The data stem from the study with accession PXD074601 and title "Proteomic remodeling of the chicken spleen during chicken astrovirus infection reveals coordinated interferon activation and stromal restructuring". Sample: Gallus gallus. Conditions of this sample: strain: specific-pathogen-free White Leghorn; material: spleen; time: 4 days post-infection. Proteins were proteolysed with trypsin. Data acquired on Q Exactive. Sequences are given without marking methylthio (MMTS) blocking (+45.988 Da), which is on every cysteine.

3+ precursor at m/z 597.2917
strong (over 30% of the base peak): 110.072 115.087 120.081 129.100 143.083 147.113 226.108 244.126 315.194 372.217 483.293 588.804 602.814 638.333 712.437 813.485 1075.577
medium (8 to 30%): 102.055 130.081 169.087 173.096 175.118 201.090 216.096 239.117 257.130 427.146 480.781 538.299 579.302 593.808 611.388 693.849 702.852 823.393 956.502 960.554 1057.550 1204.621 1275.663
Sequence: AANEEAEDFTTKPAPAK - secure, 99%
Molecular formula: C77H120N20O29
Calculated mass: 1788.8530 Da
Annotation:
102.055	E immonium
115.087	a2
120.081	F immonium
143.083	b2
147.113	y1
239.117	b3-H2O
480.781	y9 2+
483.293	y5
538.299	y10 2+
593.808	y11-H2O 2+
602.814	y11 2+
611.388	y6
638.333	y12 2+
693.849	y13-H2O 2+
702.852	y13 2+
712.437	y7
813.485	y8
960.554	y9
1075.577	y10
1204.621	y11
1275.663	y12